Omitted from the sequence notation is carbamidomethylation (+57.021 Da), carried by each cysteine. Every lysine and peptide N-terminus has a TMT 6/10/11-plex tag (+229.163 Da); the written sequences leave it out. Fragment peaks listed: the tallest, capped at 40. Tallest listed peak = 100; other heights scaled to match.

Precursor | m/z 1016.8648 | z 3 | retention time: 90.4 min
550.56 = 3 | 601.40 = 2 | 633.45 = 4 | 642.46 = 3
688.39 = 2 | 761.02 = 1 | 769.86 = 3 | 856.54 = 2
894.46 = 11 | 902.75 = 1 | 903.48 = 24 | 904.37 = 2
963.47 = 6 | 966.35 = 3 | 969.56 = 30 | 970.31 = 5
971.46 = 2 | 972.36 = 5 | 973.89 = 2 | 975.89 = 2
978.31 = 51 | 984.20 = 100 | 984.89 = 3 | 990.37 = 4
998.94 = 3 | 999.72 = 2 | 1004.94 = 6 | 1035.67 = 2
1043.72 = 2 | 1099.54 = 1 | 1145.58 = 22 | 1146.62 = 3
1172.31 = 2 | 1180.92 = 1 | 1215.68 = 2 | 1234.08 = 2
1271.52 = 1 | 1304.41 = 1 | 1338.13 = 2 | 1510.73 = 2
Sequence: NTGVSPASRPSPGTPTS[Phospho]PSNLTSGLK
Match probability: 80%
Close rivals: none
Precursor neutral mass: 3047.573 Da
Peaks accounted for:
550.56 = 3 b9²⁺ | 601.40 = 2 b4 | 633.45 = 4 y4 | 642.46 = 3 b11²⁺
688.39 = 2 b5 | 761.02 = 1 ? | 769.86 = 3 b14²⁺ | 856.54 = 2 ?
894.46 = 11 ? | 902.75 = 1 ? | 903.48 = 24 b17-H3PO4²⁺ | 904.37 = 2 ?
963.47 = 6 ? | 966.35 = 3 ? | 969.56 = 30 ? | 970.31 = 5 ?
971.46 = 2 ? | 972.36 = 5 ? | 973.89 = 2 ? | 975.89 = 2 ?
978.31 = 51 ? | 984.20 = 100 precursor-H3PO4³⁺ | 984.89 = 3 ? | 990.37 = 4 ?
998.94 = 3 ? | 999.72 = 2 ? | 1004.94 = 6 ? | 1035.67 = 2 ?
1043.72 = 2 ? | 1099.54 = 1 ? | 1145.58 = 22 y9 | 1146.62 = 3 y9+i
1172.31 = 2 ? | 1180.92 = 1 ? | 1215.68 = 2 y22-H2O²⁺ | 1234.08 = 2 ?
1271.52 = 1 ? | 1304.41 = 1 ? | 1338.13 = 2 ? | 1510.73 = 2 y12

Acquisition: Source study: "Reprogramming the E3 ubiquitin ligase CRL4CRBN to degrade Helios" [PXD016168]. The analysed material came from Homo sapiens. The digesting enzyme was trypsin. Which instrument and fragmentation? Orbitrap Fusion Lumos and CID. Fragment masses are of low resolution, good to about 0.5 m/z.